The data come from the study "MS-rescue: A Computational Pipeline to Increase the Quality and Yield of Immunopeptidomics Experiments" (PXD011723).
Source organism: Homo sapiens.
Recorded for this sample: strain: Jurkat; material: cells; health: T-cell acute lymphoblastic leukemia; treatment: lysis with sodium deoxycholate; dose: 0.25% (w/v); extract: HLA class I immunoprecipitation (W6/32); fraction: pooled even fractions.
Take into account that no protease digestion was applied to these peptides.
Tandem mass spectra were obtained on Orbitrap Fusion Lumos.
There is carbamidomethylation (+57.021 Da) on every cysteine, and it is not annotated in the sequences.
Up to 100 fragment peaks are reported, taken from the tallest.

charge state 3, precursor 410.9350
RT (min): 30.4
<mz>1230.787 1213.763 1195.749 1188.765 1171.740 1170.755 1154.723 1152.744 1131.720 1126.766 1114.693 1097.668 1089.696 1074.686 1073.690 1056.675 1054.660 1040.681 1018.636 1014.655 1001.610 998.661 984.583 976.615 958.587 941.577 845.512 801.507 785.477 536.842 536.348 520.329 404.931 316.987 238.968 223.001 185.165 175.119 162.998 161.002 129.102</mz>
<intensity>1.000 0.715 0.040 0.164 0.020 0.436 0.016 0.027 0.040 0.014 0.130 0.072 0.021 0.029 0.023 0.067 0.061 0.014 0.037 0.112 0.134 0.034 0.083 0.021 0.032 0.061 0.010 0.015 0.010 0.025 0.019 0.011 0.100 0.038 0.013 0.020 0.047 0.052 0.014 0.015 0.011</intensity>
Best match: VIYRIRVRR
Match probability: 0.99
Competing matches: none
Modified residues: none
Molecular formula: C55H99N21O11
Calculated mass: 1229.7833 Da
Mass error: -0.1 ppm
Share of listed intensity explained: 43%
Bonds covered: 4 of 8
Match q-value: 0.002
Measured neutral mass: 1229.783 Da
Residues the ladder does not order: Y3-R6, V7-R8
Ions assigned:
175.119 → y1
185.165 → a2
404.931 → precursor-H2O+++
520.329 → b8-NH3++
801.507 → b6
1001.610 → y7-NH3
1018.636 → y7
1056.675 → b8
1114.693 → y8-NH3
1131.720 → y8
1230.787 → precursor